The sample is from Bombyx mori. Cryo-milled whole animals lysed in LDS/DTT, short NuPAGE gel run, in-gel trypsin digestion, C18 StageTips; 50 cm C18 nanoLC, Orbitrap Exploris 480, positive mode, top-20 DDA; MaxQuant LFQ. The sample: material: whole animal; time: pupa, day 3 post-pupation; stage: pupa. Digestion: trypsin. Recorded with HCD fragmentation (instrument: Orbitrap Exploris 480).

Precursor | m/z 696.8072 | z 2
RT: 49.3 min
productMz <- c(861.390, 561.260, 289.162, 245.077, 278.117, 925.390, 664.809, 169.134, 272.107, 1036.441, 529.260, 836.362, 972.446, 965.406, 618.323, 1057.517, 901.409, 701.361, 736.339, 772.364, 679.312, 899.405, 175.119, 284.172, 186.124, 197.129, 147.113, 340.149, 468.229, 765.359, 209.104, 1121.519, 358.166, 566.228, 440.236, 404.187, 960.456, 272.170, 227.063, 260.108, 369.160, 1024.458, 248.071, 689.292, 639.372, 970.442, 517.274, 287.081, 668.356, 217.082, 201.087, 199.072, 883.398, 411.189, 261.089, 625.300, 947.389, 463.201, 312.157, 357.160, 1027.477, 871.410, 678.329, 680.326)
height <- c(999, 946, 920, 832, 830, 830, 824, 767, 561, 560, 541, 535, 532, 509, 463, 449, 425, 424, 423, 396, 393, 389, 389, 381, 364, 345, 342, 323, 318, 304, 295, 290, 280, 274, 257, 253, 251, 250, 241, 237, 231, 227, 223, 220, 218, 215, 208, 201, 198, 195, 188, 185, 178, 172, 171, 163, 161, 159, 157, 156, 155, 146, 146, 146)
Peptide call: C(pyrocam)KPVC(cam)M(ox)TLDGGR (moderate)
Peak identities: 175.119: y1, 272.107: b2, 289.162: y3, 357.160: int PVC(cam), 369.160: b3, 404.187: y4, 440.236: a4, 463.201: y8^2, 468.229: b4, 517.274: y5, 529.260: y10-CH4SO^2, 561.260: y10^2, 618.323: y6, 664.809: precursor-CH4SO^2, 701.361: y7-CH4SO, 765.359: y7, 861.390: y8-CH4SO, 925.390: y8, 960.456: y9-CH4SO, 1024.458: y9, 1057.517: y10-CH4SO, 1121.519: y10